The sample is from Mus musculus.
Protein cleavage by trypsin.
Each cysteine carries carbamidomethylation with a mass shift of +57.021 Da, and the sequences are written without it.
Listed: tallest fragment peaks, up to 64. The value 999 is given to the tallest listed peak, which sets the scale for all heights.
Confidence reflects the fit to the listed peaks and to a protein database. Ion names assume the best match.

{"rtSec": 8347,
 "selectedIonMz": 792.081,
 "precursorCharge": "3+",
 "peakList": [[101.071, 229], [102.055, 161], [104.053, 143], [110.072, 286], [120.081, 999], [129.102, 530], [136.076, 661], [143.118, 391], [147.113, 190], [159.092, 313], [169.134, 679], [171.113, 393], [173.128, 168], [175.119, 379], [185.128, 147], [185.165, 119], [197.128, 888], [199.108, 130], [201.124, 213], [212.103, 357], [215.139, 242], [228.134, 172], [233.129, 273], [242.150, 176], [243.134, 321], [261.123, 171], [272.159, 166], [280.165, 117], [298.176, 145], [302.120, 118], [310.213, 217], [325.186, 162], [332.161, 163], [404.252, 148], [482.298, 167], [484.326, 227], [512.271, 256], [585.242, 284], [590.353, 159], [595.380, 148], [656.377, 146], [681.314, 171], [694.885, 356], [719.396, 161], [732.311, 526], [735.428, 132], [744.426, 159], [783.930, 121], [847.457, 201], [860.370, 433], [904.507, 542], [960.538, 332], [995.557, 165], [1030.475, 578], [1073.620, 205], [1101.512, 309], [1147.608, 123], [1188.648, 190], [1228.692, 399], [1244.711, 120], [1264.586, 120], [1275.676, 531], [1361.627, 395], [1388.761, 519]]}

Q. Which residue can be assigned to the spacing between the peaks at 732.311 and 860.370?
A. Gap of 128.059 observed, consistent with residue mass 128.059 for glutamine (Q).

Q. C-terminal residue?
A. Arginine (R)

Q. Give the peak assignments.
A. {"120.08": "F immonium", "136.08": "Y immonium", "1030.48": "y8", "732.31": "y5", "860.37": "y6", "1361.63": "y11", "171.11": "b2", "143.12": "a2", "175.12": "y1", "1101.51": "y9", "585.24": "y4", "101.07": "Q immonium", "242.15": "internal-AGL", "681.31": "y11^2+", "482.30": "internal-PTVIA", "272.16": "b3", "332.16": "internal-PYA", "595.38": "internal-PTVIAI", "298.18": "internal-PTV", "1264.59": "y10", "280.17": "internal-PTV-H2O"}

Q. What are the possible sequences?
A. {"GLTPTVIAIFPYAGLQFSCYR": "99%"}

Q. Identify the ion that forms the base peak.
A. The ion at m/z 120.081 is F immonium, corresponding to the immonium ion of phenylalanine.

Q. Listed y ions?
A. y1, y4, y5, y6, y8, y9, y10 and y11.

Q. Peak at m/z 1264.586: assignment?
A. At m/z 1264.586 the ion is y10, which denotes the last 10 residues (YAGLQFSCYR), charge 1+.

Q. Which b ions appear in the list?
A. b2 and b3.